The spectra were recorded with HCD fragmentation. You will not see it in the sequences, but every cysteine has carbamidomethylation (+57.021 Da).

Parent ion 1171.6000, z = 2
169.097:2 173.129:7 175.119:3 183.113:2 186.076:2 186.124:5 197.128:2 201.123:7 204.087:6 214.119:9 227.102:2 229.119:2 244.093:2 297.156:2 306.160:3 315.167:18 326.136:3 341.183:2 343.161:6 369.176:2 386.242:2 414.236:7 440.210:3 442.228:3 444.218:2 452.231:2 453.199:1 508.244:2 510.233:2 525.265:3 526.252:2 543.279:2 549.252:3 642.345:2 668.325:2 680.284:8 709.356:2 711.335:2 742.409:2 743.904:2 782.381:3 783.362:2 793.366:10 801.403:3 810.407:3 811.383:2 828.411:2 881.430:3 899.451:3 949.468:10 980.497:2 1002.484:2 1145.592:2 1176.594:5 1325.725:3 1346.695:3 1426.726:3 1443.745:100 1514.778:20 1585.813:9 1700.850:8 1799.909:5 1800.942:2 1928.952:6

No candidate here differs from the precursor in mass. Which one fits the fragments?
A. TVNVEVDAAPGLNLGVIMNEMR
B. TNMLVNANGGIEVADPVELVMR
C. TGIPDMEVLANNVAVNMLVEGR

Choose A, TVNVEVDAAPGLNLGVIMNEMR.

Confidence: 99%
Assignments: 175.119 y1, 306.160 y2, 549.252 y4, 680.284 y5, 793.366 y6, 949.468 y8, 1176.594 y10, 1346.695 y12, 1443.745 y13, 1514.778 y14, 1585.813 y15, 1700.850 y16, 1799.909 y17, 1928.952 y18, 201.123 b2, 315.167 b3, 414.236 b4, 543.279 b5, 642.345 b6, 828.411 b8, 899.451 b9, 1426.726 y13-NH3, 183.113 b2-H2O, 297.156 b3-H2O, 525.265 b5-H2O, 526.252 b5-NH3, 810.407 b8-H2O, 811.383 b8-NH3, 881.430 b9-H2O, 173.129 a2, 386.242 a4, 169.097 internal AP, 186.124 internal VN-CO, 214.119 internal VN, 229.119 internal VE, 244.093 internal NE, 343.161 internal NVE, 442.228 internal VNVE